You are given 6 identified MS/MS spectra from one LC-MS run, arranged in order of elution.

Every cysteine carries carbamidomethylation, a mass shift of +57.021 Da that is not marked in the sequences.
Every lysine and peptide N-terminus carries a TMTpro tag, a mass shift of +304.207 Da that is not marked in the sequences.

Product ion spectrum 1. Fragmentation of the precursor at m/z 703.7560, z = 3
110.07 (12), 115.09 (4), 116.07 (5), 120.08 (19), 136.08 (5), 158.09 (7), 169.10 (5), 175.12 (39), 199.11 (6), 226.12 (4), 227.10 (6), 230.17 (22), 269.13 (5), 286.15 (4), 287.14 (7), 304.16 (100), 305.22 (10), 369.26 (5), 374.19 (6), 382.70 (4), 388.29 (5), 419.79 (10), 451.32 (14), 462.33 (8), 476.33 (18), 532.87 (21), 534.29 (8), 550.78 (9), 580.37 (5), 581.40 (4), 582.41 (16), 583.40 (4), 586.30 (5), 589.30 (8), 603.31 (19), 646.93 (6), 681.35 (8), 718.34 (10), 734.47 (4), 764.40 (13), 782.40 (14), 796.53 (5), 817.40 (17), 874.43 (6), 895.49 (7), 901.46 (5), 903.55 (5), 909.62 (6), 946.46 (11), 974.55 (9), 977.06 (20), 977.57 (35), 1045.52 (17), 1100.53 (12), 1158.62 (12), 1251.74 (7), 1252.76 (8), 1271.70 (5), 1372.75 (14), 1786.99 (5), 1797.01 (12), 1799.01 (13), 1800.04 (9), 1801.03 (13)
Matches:
1) KTLLVEDILGDER | 99%
Neutral mass: 2108.246 Da
Peak annotations:
* 304.16 = y2
* 175.12 = y1
* 532.87 = b4^2
* 476.33 = b3^2
* 817.40 = y7
* 1045.52 = y9
* 582.41 = b5^2
* 1372.75 = y12
* 1158.62 = y10
* 946.46 = y8
* 305.22 = cleaved tag
* 419.79 = b2^2
* 589.30 = y5
* 158.09 = y1-NH3
* 287.14 = y2-NH3
* 646.93 = b6^2
* 369.26 = b1^2
* 1271.70 = y11
* 903.55 = b11^2
* 286.15 = y2-H2O

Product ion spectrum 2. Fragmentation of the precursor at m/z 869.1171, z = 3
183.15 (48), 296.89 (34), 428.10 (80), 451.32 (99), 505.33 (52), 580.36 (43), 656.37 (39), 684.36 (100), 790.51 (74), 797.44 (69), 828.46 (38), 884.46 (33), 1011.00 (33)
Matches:
1) ESYISDNLDLDMDPLEK | 90%
Taxon: Mus musculus; Neutral mass: 2604.329 Da
Peak annotations:
* 684.36 = b3
* 451.32 = y1
* 790.51 = y4
* 797.44 = b4
* 580.36 = y2
* 656.37 = a3
* 884.46 = b5

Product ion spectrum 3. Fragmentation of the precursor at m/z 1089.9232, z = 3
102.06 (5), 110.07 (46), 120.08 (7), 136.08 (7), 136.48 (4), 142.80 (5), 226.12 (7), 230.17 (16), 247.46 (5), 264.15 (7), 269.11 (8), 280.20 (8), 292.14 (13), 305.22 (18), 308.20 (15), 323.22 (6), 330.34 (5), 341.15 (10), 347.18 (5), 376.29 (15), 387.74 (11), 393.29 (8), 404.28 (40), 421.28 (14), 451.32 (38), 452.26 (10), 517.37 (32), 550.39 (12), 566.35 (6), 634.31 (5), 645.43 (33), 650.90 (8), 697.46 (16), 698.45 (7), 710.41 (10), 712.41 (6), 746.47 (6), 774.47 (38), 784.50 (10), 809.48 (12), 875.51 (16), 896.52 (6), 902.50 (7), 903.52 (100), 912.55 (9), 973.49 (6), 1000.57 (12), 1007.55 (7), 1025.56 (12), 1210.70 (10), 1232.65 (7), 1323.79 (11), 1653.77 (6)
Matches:
1) VLQEEPPLLPGHMGFSGDFQSFVK | 99%
Taxon: Mus musculus; Neutral mass: 3266.748 Da
Peak annotations:
* 903.52 = b5
* 110.07 = imm H
* 404.28 = b1
* 451.32 = y1
* 774.47 = b4
* 645.43 = b3
* 517.37 = b2
* 305.22 = cleaved tag
* 697.46 = y3
* 308.20 = internal PPL
* 376.29 = a1
* 421.28 = internal PPLL
* 292.14 = internal PGH
* 550.39 = y2
* 1000.57 = b6
* 1323.79 = b9
* 784.50 = y4
* 1210.70 = b8
* 912.55 = y5
* 269.11 = internal HM
* 120.08 = imm F
* 746.47 = a4
* 102.06 = imm E

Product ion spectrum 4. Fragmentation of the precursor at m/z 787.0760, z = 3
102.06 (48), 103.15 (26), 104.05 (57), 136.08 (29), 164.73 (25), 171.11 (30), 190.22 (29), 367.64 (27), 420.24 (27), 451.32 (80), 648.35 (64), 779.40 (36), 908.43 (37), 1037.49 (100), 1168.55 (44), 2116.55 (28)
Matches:
1) DVEMEEMIEQLQEK | 90%
Taxon: Mus musculus; Neutral mass: 2358.206 Da
Peak annotations:
* 1037.49 = b6
* 451.32 = y1
* 648.35 = b3
* 104.05 = imm M
* 102.06 = imm E
* 908.43 = b5
* 779.40 = b4
* 420.24 = b1

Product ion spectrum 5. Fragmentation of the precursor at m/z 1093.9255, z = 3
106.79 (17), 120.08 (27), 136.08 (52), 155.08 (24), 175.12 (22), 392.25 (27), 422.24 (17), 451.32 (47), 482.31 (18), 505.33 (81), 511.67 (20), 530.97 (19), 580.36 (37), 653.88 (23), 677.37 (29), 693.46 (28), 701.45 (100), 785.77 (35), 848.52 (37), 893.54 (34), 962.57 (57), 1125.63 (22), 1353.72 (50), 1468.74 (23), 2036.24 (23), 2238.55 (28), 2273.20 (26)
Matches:
1) SIPVFNYQLYFQEPGVAEAELEK | 90%
Taxon: Mus musculus; Neutral mass: 3278.755 Da
Peak annotations:
* 701.45 = b4
* 505.33 = b2
* 962.57 = b6
* 136.08 = imm Y
* 451.32 = y1
* 848.52 = b5
* 580.36 = y2
* 120.08 = imm F
* 392.25 = b1
* 155.08 = internal PG
* 1125.63 = b7

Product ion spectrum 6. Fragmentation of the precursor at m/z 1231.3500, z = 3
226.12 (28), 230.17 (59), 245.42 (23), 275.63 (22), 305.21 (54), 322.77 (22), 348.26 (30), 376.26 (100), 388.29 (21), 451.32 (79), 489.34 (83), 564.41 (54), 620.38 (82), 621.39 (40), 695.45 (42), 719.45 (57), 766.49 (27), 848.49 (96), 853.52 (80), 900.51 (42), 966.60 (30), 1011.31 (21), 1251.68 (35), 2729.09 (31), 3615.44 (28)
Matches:
1) ALMVEWTDEFKNDPQLSLISAMIK | 90%
Taxon: Mus musculus; Neutral mass: 3691.028 Da
Peak annotations:
* 376.26 = b1
* 848.49 = b5
* 489.34 = b2
* 620.38 = b3
* 853.52 = y5
* 451.32 = y1
* 719.45 = b4
* 564.41 = y2
* 305.21 = cleaved tag
* 695.45 = y3
* 348.26 = a1
* 966.60 = y6
* 226.12 = internal PQ
* 766.49 = y4

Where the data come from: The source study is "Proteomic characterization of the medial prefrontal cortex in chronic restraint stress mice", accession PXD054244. Source species: Mus musculus. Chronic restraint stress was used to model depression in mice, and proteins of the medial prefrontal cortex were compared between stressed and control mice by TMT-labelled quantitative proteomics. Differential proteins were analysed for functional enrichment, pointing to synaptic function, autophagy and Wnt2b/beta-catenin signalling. The sample: material: medial prefrontal cortex. Protease: trypsin. Mass spectrometer used: Orbitrap Fusion Lumos.